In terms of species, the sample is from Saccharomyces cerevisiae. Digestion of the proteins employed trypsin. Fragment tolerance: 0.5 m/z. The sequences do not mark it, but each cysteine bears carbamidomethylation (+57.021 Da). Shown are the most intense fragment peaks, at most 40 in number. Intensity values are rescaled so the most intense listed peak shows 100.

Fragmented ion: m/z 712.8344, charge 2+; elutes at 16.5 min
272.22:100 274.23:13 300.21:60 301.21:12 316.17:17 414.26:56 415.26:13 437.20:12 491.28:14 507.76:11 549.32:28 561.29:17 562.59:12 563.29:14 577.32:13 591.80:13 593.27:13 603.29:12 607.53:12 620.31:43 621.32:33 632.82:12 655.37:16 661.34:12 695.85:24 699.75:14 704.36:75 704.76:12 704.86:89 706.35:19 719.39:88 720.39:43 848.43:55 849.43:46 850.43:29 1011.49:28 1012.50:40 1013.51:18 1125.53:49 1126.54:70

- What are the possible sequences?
  WINYEVEMANR
Estimated probability: 99%

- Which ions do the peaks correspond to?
  272.22 = a2 | 719.39 = y6 | 300.21 = b2 | 414.26 = b3 | 848.43 = y7 | 1125.53 = y9 | 620.31 = y5 | 720.39 = y6 isotope | 1011.49 = y8 | 549.32 = a4 | 706.35 = b5 | 563.29 = y9++ | 491.28 = y4 | 415.26 = b3 isotope | 577.32 = b4 | 603.29 = y5-NH3

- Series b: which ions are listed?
  b2, b3, b4 and b5.

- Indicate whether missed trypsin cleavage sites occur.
  Missed cleavages: none.